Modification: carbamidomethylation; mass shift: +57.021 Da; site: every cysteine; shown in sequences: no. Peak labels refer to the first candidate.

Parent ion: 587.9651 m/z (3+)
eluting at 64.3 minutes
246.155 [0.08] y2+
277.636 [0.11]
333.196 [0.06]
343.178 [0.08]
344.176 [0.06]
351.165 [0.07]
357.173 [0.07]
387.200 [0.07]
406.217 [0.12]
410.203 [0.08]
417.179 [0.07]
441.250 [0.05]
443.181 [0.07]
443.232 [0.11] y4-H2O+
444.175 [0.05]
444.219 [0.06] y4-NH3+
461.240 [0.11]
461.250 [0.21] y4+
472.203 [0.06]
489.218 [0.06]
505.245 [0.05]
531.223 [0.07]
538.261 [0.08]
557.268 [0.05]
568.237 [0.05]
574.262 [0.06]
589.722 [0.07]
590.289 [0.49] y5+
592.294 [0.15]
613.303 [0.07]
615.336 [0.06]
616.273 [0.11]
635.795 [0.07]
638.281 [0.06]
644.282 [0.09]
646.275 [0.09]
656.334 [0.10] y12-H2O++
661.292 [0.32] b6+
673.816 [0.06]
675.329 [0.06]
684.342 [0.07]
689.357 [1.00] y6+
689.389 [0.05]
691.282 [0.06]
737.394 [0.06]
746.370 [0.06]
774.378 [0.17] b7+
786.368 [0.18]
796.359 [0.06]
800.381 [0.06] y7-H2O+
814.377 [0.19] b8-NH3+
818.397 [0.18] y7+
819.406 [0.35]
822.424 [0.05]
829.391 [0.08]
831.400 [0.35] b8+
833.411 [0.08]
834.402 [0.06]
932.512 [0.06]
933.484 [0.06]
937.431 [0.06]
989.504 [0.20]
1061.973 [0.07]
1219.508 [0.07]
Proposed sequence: FADVNNIGLEVETNAR
Match confidence: 99%
Could also be: nothing close
Calculated mass: 1760.8693 Da
Error: +2.3 ppm
Matched intensity: 45%
Observed mass: 1760.873 Da
Order taken from the database: F1-N6, T13-N14, A15-R16

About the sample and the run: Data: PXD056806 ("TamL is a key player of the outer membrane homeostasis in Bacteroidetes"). Organism(s): Flavobacterium johnsoniae. Recorded for this sample: medium: CYE medium. Proteolysis was carried out with trypsin. MS/MS acquired on timsTOF Pro.